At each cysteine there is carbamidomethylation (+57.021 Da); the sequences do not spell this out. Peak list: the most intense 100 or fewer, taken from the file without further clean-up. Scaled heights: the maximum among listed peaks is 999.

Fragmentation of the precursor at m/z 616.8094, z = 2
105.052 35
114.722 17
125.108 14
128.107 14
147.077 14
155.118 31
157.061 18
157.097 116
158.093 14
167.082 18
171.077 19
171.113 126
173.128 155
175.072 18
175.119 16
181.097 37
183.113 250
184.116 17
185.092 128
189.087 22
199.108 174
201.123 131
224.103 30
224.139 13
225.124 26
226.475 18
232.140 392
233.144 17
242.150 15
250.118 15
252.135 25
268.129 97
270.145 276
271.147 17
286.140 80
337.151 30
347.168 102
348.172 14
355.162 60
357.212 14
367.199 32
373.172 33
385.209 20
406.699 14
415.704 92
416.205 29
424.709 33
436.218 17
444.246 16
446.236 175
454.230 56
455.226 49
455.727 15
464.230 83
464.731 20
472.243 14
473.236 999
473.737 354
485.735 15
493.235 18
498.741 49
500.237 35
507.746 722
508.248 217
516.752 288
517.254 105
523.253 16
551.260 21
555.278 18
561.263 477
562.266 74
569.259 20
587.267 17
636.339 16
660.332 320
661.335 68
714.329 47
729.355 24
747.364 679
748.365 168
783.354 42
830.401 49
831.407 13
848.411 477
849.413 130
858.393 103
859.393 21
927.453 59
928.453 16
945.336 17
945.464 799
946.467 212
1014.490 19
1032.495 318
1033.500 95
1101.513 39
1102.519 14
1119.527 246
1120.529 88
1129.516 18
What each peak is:
175.119: y1
232.140: y2
347.168: y3
446.236: y4
561.263: y5
660.332: y6
747.364: y7
848.411: y8
424.709: y8++
945.464: y9
473.236: y9++
1032.495: y10
516.752: y10++
1119.527: y11
201.123: b2
385.209: b4
158.093: y1-NH3
729.355: y7-H2O
830.401: y8-H2O
415.704: y8-H2O++
927.453: y9-H2O
464.230: y9-H2O++
1014.490: y10-H2O
507.746: y10-H2O++
1101.513: y11-H2O
551.260: y11-H2O++
183.113: b2-H2O
270.145: b3-H2O
367.199: b4-H2O
555.278: b6-H2O
173.128: a2
357.212: a4
147.077: int. SS-CO
157.061: int. SS-H2O
157.097: int. SP-CO
167.082: int. SP-H2O
171.077: int. TS-H2O
171.113: int. PT-CO
175.072: int. SS
181.097: int. PT-H2O
185.092: int. SP
189.087: int. TS
199.108: int. PT
268.129: int. SPT-H2O
286.140: int. SPT
373.172: int. SSPT
500.237: int. PTSVD
184.116: b2-H2O 13C
233.144: y2 13C
271.147: b3-H2O 13C
348.172: y3 13C
416.205: y8-H2O++ 13C
464.731: y9-H2O++ 13C
473.737: y9++ 13C
508.248: y10-H2O++ 13C
517.254: y10++ 13C
562.266: y5 13C
661.335: y6 13C
748.365: y7 13C
831.407: y8-H2O 13C
849.413: y8 13C
928.453: y9-H2O 13C
946.467: y9 13C
1033.500: y10 13C
1102.519: y11-H2O 13C
1120.529: y11 13C
ID: LSSPTSVDVDGR, near certain
Formula: C50H85N15O21; Calculated monoisotopic mass: 1231.6044 Da; Precursor mass error: -0.2 ppm; Explained intensity: 91%; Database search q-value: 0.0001; Taxon: Streptomyces albidoflavus; Precursor neutral mass: 1231.604 Da

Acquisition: Protein digestion was performed with trypsin. Acquisition details: instrument Orbitrap Exploris 480, fragmentation HCD.